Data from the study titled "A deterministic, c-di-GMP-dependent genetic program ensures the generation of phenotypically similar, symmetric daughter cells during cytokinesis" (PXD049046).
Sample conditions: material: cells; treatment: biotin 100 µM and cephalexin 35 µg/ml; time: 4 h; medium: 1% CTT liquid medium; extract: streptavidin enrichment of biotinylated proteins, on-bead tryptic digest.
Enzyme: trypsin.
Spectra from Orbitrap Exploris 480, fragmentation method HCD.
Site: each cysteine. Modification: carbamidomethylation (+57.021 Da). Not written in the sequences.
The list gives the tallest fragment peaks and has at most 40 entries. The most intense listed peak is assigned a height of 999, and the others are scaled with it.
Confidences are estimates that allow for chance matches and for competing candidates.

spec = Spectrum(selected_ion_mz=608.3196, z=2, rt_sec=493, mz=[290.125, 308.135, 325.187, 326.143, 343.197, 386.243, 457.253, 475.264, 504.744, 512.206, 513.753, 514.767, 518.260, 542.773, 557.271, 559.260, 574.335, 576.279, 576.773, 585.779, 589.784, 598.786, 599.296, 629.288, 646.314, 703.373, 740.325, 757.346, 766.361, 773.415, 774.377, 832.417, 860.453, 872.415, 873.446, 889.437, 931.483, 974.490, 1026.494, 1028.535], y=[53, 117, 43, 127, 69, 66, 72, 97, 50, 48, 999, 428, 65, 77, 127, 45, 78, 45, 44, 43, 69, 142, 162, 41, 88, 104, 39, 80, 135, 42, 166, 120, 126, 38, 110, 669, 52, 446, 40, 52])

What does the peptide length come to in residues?
Number of residues: 10.

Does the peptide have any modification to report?
No.

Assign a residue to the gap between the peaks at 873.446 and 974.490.
The distance between the peaks is 101.044, which fits the residue mass of threonine (T), 101.048.

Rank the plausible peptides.
1. LQTVQQNQEK: very strong

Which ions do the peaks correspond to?
518.260 y4+ | 646.314 y5+ +Q | 774.377 y6+ +Q | 873.446 y7+ +V | 974.490 y8+ +T | 343.197 b3+ +LQT | 629.288 y5-NH3+ | 757.346 y6-NH3+ | 542.773 y9-H2O++ | 325.187 b3-H2O+
Likely interfering peptide: TSHGEEVSVNR [z=2] - 475.264 y4+ | 574.335 y5+ | 703.373 y6+ | 740.325 b7+ | 832.417 y7+ | 889.437 y8+ | 1026.494 y9+